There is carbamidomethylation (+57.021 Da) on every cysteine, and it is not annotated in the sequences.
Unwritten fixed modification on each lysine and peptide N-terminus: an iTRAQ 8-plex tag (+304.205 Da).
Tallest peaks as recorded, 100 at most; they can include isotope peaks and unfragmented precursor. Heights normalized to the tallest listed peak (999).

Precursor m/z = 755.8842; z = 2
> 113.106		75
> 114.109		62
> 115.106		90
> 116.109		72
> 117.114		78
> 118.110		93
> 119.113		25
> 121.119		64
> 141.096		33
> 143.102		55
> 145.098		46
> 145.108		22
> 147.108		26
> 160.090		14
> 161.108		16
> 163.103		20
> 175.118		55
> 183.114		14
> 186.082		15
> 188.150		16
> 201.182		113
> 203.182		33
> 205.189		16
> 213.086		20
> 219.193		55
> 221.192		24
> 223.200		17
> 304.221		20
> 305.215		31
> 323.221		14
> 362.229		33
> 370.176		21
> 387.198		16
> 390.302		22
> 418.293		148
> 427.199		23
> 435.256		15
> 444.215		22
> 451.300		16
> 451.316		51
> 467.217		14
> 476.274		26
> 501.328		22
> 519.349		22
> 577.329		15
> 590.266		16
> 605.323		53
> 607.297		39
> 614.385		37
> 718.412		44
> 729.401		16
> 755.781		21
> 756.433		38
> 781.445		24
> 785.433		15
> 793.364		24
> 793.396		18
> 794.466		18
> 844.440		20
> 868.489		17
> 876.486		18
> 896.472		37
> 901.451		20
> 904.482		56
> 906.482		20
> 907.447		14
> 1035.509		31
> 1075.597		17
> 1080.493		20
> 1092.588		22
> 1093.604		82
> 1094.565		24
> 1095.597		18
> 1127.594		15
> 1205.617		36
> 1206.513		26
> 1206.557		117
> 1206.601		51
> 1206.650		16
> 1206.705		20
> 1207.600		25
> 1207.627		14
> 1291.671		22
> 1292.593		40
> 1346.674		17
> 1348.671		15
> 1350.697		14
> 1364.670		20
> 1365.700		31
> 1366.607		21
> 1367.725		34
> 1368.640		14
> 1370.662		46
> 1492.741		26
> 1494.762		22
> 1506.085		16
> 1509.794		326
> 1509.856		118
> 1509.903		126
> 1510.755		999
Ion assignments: 113.11 tag reporter | 114.11 tag reporter | 115.11 tag reporter | 116.11 tag reporter | 117.11 tag reporter | 118.11 tag reporter | 119.11 tag reporter | 121.12 tag reporter | 175.12 y1 | 362.23 b1 | 370.18 y3-17 | 387.20 y3 | 427.20 y4-17 | 444.22 y4 | 476.27 b2 | 577.33 a3 | 590.27 y5-17 | 605.32 b3 | 718.41 b4 | 793.36 y6 | 876.49 a5 | 904.48 b5 | 1035.51 y8 | 1510.76 precursor
Candidate sequences:
#1 GNELWYGPDR 0.85
Mods: only the fixed ones; Formula: C61[13C]7H99N18[15N]O20; Share of listed intensity explained: 43%; Cleavages seen: 8 of 9; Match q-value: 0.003; Measured neutral mass: 1509.754 Da; Specificity: one end was not made by the enzyme; Residues whose order the peaks leave open: P8-D9

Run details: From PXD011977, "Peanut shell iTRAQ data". The sample analysed here came from Arachis hypogaea. Sample details: run type: fraction series; material: shell; extract: high-pH reversed-phase peptide fraction; itraq channels: mixed treatment conditions. Protein cleavage by trypsin. The instrument used was TripleTOF 5600.